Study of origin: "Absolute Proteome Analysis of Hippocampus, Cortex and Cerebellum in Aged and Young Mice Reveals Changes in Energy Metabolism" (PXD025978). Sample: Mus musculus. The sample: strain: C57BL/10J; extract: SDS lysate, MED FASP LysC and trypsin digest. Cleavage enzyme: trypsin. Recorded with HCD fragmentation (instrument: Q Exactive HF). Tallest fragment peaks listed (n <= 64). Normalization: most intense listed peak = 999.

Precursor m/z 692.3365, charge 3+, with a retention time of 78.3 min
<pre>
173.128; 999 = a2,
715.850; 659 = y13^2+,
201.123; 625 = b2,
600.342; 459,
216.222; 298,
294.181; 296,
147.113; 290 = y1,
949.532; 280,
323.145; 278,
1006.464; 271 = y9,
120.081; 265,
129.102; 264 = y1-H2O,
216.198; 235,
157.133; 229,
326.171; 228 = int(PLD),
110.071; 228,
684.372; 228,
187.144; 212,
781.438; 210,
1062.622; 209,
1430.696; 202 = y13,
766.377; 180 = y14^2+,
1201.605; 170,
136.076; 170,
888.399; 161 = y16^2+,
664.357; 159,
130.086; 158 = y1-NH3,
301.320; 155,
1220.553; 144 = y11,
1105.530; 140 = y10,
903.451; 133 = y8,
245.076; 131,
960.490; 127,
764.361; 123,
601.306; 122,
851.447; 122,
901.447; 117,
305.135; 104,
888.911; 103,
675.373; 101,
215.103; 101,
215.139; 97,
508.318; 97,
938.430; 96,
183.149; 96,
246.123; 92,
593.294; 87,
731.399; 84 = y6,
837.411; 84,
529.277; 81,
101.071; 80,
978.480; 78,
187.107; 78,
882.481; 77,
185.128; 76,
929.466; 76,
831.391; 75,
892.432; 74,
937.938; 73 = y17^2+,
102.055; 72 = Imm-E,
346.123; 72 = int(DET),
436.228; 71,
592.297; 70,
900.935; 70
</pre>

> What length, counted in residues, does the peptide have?
The peptide is 19 residues long.

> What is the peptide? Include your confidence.
1. SLVDETPLDVCGDEEVRAK, confident

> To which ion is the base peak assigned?
Assignment for m/z 173.128: a2, i.e. the first 2 residues (SL), charge 1+, minus CO.